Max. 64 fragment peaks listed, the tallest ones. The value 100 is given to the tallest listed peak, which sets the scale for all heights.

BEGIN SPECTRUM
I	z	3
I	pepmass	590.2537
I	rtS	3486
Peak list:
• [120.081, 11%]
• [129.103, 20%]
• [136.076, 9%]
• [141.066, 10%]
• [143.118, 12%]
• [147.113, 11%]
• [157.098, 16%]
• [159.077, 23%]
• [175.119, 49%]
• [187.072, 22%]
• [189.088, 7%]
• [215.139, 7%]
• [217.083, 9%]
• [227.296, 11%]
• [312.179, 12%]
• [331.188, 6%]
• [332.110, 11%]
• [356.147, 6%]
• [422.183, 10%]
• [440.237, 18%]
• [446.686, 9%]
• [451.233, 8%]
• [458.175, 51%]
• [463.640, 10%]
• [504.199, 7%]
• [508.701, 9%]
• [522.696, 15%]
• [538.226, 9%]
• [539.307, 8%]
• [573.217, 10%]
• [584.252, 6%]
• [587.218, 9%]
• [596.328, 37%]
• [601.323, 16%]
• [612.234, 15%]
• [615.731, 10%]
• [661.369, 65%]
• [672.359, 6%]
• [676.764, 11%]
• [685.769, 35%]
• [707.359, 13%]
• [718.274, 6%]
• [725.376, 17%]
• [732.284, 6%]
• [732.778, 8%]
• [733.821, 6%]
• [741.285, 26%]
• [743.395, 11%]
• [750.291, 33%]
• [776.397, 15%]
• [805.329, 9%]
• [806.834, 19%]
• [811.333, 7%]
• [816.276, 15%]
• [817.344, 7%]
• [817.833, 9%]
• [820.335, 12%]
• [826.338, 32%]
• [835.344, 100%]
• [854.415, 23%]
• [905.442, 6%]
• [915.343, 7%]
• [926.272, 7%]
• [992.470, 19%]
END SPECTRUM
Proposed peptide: VGIEFSEDEEGVQHR with a calcium ion in place of two protons (+37.947 Da); the site is not settled - 90%
Observed mass: 1767.739 Da
Peak annotations:
m/z 835.344: y14++
m/z 175.119: y1
m/z 596.328: y5
m/z 685.769: y11++
m/z 750.291: y12++
m/z 826.338: y14-H2O++
m/z 741.285: y12-H2O++
m/z 854.415: y7
m/z 159.077: internal EG-CO
m/z 187.072: internal EG
m/z 129.103: a2
m/z 806.834: y13++
m/z 440.237: y3
m/z 725.376: y6
m/z 157.098: b2
m/z 612.234: y10++
m/z 707.359: y6-H2O
m/z 312.179: y2
m/z 120.081: Imm-F
m/z 676.764: y11-H2O++
m/z 538.226: y13+++
m/z 539.307: y4
m/z 915.343: b8
m/z 584.252: parent-H2O+++

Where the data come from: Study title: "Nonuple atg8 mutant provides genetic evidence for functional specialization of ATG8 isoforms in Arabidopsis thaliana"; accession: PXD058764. Species: Arabidopsis thaliana. Seedlings in ½ MS or nitrogen-free ½ MS overnight, 50 µM biotin 1 h; streptavidin pull-down, on-bead trypsin digestion; nanoLC C18 120 min gradient, Orbitrap Exploris 480 DDA with FAIMS (CV −45/−60/−75 V). Recorded for this sample: strain: Col-0; material: seedlings, 7-day-old; extract: streptavidin pull-down of biotinylated proteins, on-bead trypsin digest. Digestion enzyme: trypsin. Spectra from Orbitrap Exploris 480, fragmentation method HCD.